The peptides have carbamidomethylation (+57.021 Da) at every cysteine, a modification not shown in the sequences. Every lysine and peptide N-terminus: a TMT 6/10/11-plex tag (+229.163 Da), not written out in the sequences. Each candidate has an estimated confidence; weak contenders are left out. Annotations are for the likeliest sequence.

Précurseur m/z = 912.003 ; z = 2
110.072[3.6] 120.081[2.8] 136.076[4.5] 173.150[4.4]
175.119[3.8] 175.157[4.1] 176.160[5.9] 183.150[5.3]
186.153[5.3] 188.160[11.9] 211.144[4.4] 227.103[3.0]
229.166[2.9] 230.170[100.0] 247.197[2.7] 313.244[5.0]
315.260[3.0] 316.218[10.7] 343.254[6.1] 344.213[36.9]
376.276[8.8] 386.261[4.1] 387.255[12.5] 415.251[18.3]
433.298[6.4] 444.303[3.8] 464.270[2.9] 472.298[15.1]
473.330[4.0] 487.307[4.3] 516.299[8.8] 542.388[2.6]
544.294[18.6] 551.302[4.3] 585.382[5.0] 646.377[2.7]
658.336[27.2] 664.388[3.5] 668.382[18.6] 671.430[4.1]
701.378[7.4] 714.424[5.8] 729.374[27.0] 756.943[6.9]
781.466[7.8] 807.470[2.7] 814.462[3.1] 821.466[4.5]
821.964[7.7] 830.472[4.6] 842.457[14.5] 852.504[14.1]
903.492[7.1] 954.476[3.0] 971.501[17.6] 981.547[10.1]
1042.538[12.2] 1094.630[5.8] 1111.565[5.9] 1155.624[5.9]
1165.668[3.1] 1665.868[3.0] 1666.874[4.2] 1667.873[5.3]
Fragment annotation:
668.382 y3
781.466 y4
852.504 y5
981.547 y6
1094.630 y7
1165.668 y8
344.213 b1
415.251 b2
544.294 b3
658.336 b4
729.374 b5
842.457 b6
971.501 b7
1042.538 b8
1155.624 b9
756.943 b10++
821.466 b11++
954.476 b7-NH3
316.218 a1
387.255 a2
516.299 a3
701.378 a5
814.462 a6
903.492 p-NH3++
487.307 internal KE
542.388 internal ALK
671.430 internal EALK
136.076 Y immonium
230.170 whole tag
821.964 b11++ 13C
Match: NAENAIEALKEY (confident)
Bond coverage: 11 of 11
Termini: one end was not made by the enzyme
Residues the ladder does not order: none

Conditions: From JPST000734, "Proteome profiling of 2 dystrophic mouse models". The sample under study is from Mus musculus. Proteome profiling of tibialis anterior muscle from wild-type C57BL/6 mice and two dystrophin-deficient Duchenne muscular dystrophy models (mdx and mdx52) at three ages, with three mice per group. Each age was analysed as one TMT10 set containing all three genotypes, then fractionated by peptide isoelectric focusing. Conditions of this sample: strain: C57BL/6 background; material: tibialis anterior muscle; health: mixed: healthy and Duchenne muscular dystrophy models; time: 16 weeks of age; multiplexed genotypes: wild type, mdx, mdx52 (3 mice each); fraction: IEF fraction 35. Digested with trypsin. Fragment spectra were generated by HCD and measured on Q Exactive.